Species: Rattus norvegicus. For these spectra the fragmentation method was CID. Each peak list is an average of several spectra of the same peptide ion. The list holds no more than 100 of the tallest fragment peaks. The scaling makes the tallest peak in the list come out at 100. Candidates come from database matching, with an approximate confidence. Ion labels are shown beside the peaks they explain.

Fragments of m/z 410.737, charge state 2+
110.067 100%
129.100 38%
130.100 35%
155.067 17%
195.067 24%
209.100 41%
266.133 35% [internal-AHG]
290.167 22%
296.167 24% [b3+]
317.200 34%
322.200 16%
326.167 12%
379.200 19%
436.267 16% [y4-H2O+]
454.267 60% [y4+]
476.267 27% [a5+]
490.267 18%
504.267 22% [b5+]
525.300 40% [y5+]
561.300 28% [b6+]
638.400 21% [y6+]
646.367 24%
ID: Q(pyro)ALAHGLK
How sure: confident, 99%
Formula: C37H61N11O10; Share of listed intensity explained: 40%; Bonds covered: 5 of 7; Organism: Rattus norvegicus; Residues whose order the peaks leave open: Q1-A2, L7-K8